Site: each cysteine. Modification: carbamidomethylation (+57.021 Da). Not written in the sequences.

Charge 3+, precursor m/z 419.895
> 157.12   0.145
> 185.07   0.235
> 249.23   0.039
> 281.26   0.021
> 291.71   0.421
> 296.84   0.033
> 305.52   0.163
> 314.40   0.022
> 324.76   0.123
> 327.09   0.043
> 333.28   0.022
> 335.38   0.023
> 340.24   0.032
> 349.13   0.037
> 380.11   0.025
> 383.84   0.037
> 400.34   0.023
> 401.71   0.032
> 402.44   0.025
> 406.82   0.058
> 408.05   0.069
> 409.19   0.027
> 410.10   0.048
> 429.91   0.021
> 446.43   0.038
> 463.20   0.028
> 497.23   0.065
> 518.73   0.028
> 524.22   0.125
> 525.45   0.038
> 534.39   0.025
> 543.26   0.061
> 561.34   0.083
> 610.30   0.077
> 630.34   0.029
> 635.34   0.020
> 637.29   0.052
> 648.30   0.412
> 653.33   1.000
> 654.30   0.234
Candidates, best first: {"GDKVPISDLEGK": "very strong, 99%"}
Modified residues: none
Explained intensity: 28%
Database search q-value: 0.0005
Measured neutral mass: 1256.663 Da
Explained peaks: 333.28: y3, 561.34: y5, 648.30: y6, 324.76: y6^2+, 429.91: y8^2+, 400.34: b4, 497.23: b5, 610.30: b6, 305.52: b6^2+, 349.13: b7^2+, 406.82: b8^2+, 463.20: b9^2+, 630.34: y6-H2O

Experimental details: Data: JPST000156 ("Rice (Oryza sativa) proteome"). Species of origin: Oryza sativa. Experimental condition: material: undifferentiated cultured cells; extract: tryptic digest; fraction: SCX fraction 2. Proteolysis: trypsin. Spectra from LTQ Orbitrap. Fragment masses are of low resolution, good to about 0.5 m/z.